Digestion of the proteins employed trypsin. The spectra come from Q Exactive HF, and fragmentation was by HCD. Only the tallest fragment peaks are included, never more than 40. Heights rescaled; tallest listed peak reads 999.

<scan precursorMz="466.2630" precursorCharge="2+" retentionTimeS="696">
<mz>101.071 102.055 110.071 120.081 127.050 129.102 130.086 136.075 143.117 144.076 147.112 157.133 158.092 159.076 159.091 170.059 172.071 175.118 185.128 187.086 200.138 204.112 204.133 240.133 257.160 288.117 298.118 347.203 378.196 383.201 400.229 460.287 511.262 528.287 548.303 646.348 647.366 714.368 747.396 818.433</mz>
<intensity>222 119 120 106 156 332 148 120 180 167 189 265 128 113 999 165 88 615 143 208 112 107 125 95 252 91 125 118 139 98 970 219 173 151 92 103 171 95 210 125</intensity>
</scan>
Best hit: LATE[Carbamidomethyl]IATR, probability 90%
Elemental formula: C39H70N12O14 | Precursor mass error: -2.1 ppm | Backbone bonds with an ion: 6 of 7 | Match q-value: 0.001 | Measured neutral mass: 930.511 Da
Fragment assignments:
157.133	a2
158.092	y1-NH3
175.118	y1
185.128	b2
347.203	y3
460.287	y4
646.348	y5
747.396	y6
818.433	y7